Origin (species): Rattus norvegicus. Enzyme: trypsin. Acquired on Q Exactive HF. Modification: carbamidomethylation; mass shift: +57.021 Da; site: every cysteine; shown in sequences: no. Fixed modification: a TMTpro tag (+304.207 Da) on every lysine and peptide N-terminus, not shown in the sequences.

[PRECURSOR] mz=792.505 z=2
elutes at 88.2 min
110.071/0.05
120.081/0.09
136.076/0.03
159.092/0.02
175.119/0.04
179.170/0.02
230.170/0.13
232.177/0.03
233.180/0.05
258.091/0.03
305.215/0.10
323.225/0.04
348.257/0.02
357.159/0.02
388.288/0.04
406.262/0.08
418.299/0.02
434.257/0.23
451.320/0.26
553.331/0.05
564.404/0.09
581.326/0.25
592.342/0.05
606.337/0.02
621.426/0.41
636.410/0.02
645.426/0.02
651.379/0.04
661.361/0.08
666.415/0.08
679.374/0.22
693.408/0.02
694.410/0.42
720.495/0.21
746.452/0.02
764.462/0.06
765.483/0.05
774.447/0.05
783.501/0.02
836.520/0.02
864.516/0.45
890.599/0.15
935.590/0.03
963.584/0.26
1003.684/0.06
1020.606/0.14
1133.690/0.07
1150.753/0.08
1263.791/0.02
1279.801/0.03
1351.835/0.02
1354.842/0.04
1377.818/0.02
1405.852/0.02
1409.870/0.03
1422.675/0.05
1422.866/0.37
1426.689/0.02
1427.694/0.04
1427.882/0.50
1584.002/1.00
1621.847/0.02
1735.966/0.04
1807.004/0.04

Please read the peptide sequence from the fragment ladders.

Precursor m/z 792.505, charge 2+, neutral mass 1582.995 Da.

y series, reading in from the C-terminus, initial value water plus a proton (19.018):
y1 451.320: +432.302 = K(+304.21)
y2 564.404: +113.084 = L/I
y3 621.426: +57.022 = G
y4 720.495: +99.069 = V
y6 890.599: +170.104 = perhaps A + V, or G + L/I (order unknown)
y7 1003.684: +113.085 = L/I
y8 1150.753: +147.069 = F
From the last y ion to the whole peptide (MH+): 433.25 = E with the terminal +304.21

b series from the N-terminal end, starting value H+ (1.007):
b1 434.257: +433.250 = E with the terminal +304.21
b2 581.326: +147.069 = F
b3 694.410: +113.084 = L/I
b5 864.516: +170.106 = perhaps A + V, or G + L/I (order unknown)
b6 963.584: +99.068 = V
b7 1020.606: +57.022 = G
b8 1133.690: +113.084 = L/I
Taking water and the last b ion from MH+ leaves 432.30 = K(+304.21)

The steps fix EFL{170.106}VGLK, where a mass stands for residues that they leave open. I and L are not distinguished.

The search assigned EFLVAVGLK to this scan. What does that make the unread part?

VA weighs 170.106, for the gap of 170.106.
Total: 1582.994 Da calculated, 1582.995 Da from the precursor.

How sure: firm, 99%
Annotated peaks: y1 451.32, y2 564.40, y3 621.43, y4 720.50, y6 890.60, y7 1003.68, y8 1150.75, b1 434.26, b2 581.33, b3 694.41, b5 864.52, b6 963.58, b7 1020.61, b8 1133.69, a1 406.26, a2 553.33, a3 666.42, a5 836.52, a6 935.59, precursor-H2O(2+) 783.50, precursor 1584.00, imm. F 120.08, whole tag 305.22